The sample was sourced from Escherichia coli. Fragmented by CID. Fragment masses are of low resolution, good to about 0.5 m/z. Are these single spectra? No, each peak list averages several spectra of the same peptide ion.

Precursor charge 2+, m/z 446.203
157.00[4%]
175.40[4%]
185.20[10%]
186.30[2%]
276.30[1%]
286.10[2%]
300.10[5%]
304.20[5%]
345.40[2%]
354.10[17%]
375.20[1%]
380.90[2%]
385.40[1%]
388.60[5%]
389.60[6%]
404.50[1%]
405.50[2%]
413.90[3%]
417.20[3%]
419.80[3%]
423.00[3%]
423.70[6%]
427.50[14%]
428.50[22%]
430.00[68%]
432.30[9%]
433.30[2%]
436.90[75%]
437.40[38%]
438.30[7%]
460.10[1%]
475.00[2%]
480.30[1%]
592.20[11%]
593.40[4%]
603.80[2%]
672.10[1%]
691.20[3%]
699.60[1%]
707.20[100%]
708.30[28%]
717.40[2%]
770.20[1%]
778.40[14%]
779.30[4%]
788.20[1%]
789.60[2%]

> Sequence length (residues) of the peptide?
Residue count: 7.

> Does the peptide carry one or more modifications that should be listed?
Yes. Present: carbamidomethylation on C4.

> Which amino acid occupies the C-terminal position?
Arginine (R).

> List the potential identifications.
* LADC(+57.02)QER (prob. 0.99)

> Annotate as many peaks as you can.
y1 at 175.40; b2 at 185.20; b3 at 300.10; y2 at 304.20; y5(2+) at 354.10; y3 at 432.30; y3 M+1 at 433.30; precursor-18(2+) at 436.90; y4 at 592.20; y5 at 707.20; y5 M+1 at 708.30; y6 at 778.40; y6 M+1 at 779.30